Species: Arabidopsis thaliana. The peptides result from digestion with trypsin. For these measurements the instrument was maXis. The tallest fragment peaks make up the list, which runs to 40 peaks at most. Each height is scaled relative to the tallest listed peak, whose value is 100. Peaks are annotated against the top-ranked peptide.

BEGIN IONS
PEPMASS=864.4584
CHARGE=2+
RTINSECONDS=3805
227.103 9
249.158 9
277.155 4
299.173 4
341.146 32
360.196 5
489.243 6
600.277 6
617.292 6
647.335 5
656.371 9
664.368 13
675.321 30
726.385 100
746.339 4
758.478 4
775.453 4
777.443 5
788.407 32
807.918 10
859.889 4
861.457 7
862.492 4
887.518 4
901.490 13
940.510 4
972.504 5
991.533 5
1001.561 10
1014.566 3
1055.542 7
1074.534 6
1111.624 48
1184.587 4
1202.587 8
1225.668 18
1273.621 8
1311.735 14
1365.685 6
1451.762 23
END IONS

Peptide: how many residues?
Residues: 14.

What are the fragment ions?
- 360.20: y3
- 489.24: y4
- 675.32: y5
- 788.41: y6
- 901.49: y7
- 1014.57: y8
- 1111.62: y9
- 1225.67: y10
- 1451.76: y12
- 726.39: y12²⁺
- 807.92: y13²⁺
- 277.16: b2
- 617.29: b5
- 940.51: b8
- 249.16: a2
- 227.10: internal PE
- 341.15: internal PEN
- 664.37: internal PENPLI

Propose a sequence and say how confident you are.
LYPENPLIIWENAR - 99%